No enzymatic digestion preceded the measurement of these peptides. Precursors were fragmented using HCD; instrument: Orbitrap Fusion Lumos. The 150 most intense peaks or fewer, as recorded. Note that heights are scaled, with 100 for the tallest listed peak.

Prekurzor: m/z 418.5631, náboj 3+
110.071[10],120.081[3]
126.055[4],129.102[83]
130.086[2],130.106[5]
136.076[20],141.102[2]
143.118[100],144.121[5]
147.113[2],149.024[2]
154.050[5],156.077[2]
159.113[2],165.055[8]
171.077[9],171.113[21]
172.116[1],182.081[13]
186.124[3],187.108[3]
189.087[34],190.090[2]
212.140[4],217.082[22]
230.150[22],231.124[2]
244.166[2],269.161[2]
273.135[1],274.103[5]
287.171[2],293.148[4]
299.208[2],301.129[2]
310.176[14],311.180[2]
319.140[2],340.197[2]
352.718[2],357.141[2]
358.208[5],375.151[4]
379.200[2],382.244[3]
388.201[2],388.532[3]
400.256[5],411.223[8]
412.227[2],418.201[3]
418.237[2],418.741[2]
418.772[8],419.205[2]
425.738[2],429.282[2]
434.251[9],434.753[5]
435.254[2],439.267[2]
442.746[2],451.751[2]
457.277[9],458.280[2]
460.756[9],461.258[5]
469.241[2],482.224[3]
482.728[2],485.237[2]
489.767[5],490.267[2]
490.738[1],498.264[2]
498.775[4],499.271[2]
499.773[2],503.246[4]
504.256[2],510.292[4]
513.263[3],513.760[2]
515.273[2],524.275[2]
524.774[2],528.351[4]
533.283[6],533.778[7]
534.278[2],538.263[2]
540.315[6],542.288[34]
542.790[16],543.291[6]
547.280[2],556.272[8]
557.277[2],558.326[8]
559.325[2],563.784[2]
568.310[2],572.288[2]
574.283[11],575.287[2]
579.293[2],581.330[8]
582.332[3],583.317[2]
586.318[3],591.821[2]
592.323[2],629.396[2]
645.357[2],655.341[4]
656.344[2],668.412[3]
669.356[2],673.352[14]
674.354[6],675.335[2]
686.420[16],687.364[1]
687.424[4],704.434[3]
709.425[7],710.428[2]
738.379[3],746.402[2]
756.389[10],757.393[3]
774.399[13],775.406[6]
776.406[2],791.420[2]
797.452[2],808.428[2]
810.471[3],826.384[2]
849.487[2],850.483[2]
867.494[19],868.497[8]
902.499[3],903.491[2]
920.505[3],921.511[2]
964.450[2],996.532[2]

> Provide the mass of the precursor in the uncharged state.
With 1.00728 as the proton mass, (m/z − 1.00728) × 3 = 1252.667 Da.

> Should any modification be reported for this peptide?
Modifications to report: none.

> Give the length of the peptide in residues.
It has 12 residues.

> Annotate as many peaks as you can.
136.076: imm Y
143.118: a2+
144.121: a2+ isotope
159.113: internal-VS-CO
171.113: b2+
172.116: b2+ isotope
182.081: y1+
187.108: internal-VS
189.087: internal-SE-CO
190.090: internal-SE-CO isotope
217.082: internal-SE
230.150: a3+
269.161: internal-GTK-H2O
274.103: internal-SEG
287.171: internal-GTK
293.148: y2-NH3+
299.208: internal-KAV
310.176: y2+
311.180: y2+ isotope
358.208: internal-GTKA
375.151: internal-SEGT
400.256: internal-TKAV
411.223: y3+
412.227: y3+ isotope
425.738: y8-NH3++
434.251: y8++
434.753: y8++ isotope
435.254: y8++ 2nd isotope
489.767: y9-H2O++
490.267: y9-H2O++ isotope
498.775: y9++
510.292: y4+
533.283: y10-H2O++
533.778: y10-NH3++
534.278: y10-NH3++ isotope
542.288: y10++
542.790: y10++ isotope
543.291: y10++ 2nd isotope
581.330: y5+
582.332: y5+ isotope
591.821: y11++
592.323: y11++ isotope
645.357: a7+
655.341: b7-H2O+
656.344: b7-H2O+ isotope
673.352: b7+
674.354: b7+ isotope
709.425: y6+
710.428: y6+ isotope
810.471: y7+
849.487: y8-H2O+
850.483: y8-H2O+ isotope
867.494: y8+
868.497: y8+ isotope
996.532: y9+

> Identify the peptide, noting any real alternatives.
AVSEGTKAVTKY
Match confidence: 99%